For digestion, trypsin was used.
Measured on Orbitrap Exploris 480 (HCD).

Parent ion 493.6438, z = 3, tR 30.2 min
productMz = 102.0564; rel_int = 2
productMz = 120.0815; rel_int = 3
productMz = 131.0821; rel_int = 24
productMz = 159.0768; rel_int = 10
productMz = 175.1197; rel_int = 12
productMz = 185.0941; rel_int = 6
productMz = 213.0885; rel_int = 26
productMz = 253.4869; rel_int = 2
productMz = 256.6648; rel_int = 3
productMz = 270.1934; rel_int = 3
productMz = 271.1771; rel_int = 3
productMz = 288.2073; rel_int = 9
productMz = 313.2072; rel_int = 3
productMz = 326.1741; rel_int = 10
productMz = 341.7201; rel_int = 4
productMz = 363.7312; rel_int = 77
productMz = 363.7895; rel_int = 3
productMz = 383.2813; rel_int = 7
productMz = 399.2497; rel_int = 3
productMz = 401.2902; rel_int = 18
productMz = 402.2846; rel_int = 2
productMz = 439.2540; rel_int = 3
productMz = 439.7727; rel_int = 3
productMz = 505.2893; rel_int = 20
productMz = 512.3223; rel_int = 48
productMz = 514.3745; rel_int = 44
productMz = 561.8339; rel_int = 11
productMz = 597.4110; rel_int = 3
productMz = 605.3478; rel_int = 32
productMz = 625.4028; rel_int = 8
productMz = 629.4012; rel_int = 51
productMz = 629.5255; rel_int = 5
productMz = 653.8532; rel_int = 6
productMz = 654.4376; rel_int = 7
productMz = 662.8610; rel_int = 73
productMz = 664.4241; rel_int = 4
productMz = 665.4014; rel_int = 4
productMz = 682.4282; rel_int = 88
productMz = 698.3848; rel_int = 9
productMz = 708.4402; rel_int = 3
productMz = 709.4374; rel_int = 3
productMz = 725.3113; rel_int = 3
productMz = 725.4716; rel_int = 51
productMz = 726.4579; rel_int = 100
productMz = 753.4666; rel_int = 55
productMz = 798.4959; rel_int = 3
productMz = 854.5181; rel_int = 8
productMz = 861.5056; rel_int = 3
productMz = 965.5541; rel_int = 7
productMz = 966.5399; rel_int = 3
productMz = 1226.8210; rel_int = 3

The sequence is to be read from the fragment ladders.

The neutral mass is 1477.910 Da for the 3+ precursor at m/z 493.6438.

y ions: C-terminus first, starting mass water plus a proton (19.018):
y1 175.1197: +156.1019 = R
y2 288.2073: +113.0876 = L/I
y3 401.2902: +113.0829 = L/I
y4 514.3745: +113.0843 = L/I
y5 629.4012: +115.0267 = D
y6 726.4579: +97.0567 = P
y 854.5181: +128.0602 = possibly Q, or A + G (order not shown)
Gap between the last y ion and the whole peptide (MH+): 624.40 = a gap of unknown composition

From a start of one proton (1.007), the b ions read from the N-terminal end:
b2 270.1934: +269.1861 = possibly L/I + R (order not shown)
b3 383.2813: +113.0879 = L/I
b4 512.3223: +129.0410 = E
b5 625.4028: +113.0805 = L/I
b6 682.4282: +57.0254 = G
b7 753.4666: +71.0384 = A
b9 965.5541: +212.0875 = possibly D + P (order not shown)

That gives {269.1861}LELGAPDLLLR; these steps do not settle the rest. Each L may be isoleucine.

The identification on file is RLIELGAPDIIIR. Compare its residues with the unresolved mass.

RL accounts for the 269.1861 gap (calc. 269.185).
Whole peptide: calculated 1477.898 Da, measured 1477.910.

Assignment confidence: confident, 99%
Peak assignments: [(726.46, "y6"), (682.43, "b6"), (363.73, "y6++"), (753.47, "b7"), (629.40, "y5"), (725.47, "a7"), (512.32, "b4"), (514.37, "y4"), (213.09, "int PD"), (401.29, "y3"), (175.12, "y1"), (326.17, "int PDI"), (288.21, "y2"), (854.52, "y8"), (625.40, "b5"), (654.44, "a6"), (965.55, "b9"), (383.28, "b3"), (185.09, "int PD-CO"), (341.72, "b6++"), (664.42, "b6-H2O"), (665.40, "b6-NH3"), (399.25, "y7++"), (708.44, "y6-H2O"), (256.66, "b4++"), (597.41, "a5"), (313.21, "b5++"), (270.19, "b2"), (271.18, "y2-NH3"), (102.06, "immonium E")]